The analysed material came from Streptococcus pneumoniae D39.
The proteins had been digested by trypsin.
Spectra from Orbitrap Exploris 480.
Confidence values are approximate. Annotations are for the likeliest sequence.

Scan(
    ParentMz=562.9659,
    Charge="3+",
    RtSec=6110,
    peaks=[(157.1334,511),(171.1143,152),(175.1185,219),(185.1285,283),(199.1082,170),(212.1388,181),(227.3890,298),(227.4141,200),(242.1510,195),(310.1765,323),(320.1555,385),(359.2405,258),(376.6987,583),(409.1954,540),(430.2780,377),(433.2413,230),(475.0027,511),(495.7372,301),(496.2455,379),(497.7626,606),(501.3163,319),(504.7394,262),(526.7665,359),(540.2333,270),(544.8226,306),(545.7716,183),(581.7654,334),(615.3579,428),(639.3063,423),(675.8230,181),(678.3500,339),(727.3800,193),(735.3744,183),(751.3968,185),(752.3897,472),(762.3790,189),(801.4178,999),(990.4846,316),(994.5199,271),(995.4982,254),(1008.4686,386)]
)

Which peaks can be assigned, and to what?
mz,ion
175.1185,y1
359.2405,y3
430.2780,y4
501.3163,y5
615.3579,y6
801.4178,y8
185.1285,b2
242.1510,b3
727.3800,y7-NH3
157.1334,a2

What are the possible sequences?
LAGIMASELGENAALAR, 99%

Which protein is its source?
Ribonuclease Y (rny, Q04J36), residues 363 to 379.

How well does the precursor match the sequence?
The mass error is -0.7 ppm, as the calculated m/z is 562.9663.

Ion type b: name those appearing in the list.
b2 and b3.